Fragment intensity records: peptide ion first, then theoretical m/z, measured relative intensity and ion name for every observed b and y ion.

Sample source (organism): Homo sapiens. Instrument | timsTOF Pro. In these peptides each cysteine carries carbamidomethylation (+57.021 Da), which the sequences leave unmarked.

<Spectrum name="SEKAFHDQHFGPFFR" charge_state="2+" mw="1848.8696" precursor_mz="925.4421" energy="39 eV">
<productMz>469.256 563.282 623.330 700.341 907.457 1035.516 1150.543 1675.765</productMz>
<ab>59 69 57 14 100 45 65 6</ab>
<ann>"y3" "b5" "y5" "b6" "y7" "y8" "y9" "b14"</ann>
</Spectrum>

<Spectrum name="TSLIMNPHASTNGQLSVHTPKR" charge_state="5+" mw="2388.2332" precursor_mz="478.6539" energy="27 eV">
<productMz>400.267 415.255 501.314 638.373 737.442 824.474 922.480</productMz>
<ab>61 52 70 100 51 69 61</ab>
<ann>"y3" "b4" "y4" "y5" "y6" "y7" "y17++"</ann>
</Spectrum>

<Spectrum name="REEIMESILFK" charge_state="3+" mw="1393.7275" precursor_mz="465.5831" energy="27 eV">
<productMz>286.151 294.181 330.163 407.265 415.194 520.349 528.278 607.381 659.318 736.424 788.361 867.464 875.393</productMz>
<ab>17 12 20 14 41 9 100 30 19 15 28 11 9</ab>
<ann>"b2" "y2" "b5++" "y3" "b3" "y4" "b4" "y5" "b5" "y6" "b6" "y7" "b7"</ann>
</Spectrum>

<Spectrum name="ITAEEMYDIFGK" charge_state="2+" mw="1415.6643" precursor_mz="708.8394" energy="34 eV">
<productMz>215.139 351.203 415.219 464.287 544.261 579.314 675.302 742.377 838.365 873.417 1002.460 1131.503 1202.540 1303.588</productMz>
<ab>49 100 64 60 78 90 43 41 15 76 76 60 21 36</ab>
<ann>"b2" "y3" "b4" "y4" "b5" "y5" "b6" "y6" "b7" "y7" "y8" "y9" "y10" "y11"</ann>
</Spectrum>